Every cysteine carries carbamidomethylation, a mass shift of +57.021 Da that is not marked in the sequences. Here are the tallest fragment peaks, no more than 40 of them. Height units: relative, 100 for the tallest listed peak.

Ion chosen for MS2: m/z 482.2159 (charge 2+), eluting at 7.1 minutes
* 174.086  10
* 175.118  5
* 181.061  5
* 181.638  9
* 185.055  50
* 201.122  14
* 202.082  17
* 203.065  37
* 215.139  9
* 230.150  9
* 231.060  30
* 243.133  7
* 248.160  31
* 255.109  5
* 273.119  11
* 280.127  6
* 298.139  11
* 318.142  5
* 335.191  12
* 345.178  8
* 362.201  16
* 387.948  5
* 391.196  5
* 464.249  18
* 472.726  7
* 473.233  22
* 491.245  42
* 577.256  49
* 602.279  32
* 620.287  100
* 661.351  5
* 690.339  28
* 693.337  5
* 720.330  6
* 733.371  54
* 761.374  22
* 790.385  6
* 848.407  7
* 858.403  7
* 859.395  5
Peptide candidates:
* DDLEENTK | almost certain
Chemical formula: C38H62N10O19 | Theoretical neutral mass: 962.4193 Da | Matched intensity: 54% | Protein: Vacuolar transporter chaperone 3 complex subunit 3 (VTC3, Q02725) | Position in protein: 79-86 | Organism: Saccharomyces cerevisiae | Observed mass: 962.417 Da | Residues the ladder does not order: T7-K8
Assigned peaks:
203.07	a2
215.14	internal LE-CO
230.15	y2-H2O
231.06	b2
243.13	internal LE
248.16	y2
345.18	y3-NH3
362.20	y3
473.23	y4-H2O
491.25	y4
602.28	y5-H2O
620.29	y5
733.37	y6

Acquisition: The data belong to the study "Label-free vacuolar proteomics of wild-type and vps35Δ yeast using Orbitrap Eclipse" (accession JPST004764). Organism(s): Saccharomyces cerevisiae. Sample conditions: strain: BY4741; material: isolated vacuoles; genotype: vps35 deletion; time: stationary phase. The peptides result from digestion with trypsin. Instrument = Orbitrap Eclipse; fragmentation = HCD.